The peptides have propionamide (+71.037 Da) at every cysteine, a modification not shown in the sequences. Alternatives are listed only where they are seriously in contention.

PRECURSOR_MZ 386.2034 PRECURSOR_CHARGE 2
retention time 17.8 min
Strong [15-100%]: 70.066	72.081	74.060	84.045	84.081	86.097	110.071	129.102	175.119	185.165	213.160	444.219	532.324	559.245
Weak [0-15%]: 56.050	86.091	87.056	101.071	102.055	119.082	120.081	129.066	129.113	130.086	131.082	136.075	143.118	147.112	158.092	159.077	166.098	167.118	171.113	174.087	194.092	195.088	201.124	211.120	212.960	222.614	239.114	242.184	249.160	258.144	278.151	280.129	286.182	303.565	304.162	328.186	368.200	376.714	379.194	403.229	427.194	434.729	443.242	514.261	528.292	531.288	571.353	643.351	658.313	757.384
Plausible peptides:
1. LVDPGDR | 0.80
Precursor neutral mass: 770.392 Da
Ions assigned: {"y1": 175.12, "y4": 444.22, "y4++": 222.61, "y5": 559.25, "y5++": 280.13, "y6": 658.31, "b2": 213.16, "b3": 328.19, "y1-NH3": 158.09, "y4-NH3": 427.19, "a2": 185.17, "immonium P": 70.07, "immonium V": 72.08, "immonium L/I": 86.10, "immonium R": 129.11}

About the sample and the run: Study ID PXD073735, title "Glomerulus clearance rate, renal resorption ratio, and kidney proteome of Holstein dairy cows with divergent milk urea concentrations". Taxonomy: Bos taurus. Conditions of this sample: strain: German Holstein; material: kidney cortex and medulla; medium: total mixed ration, 15% crude protein. Digestion enzyme: trypsin. MS/MS acquired on Q Exactive HF.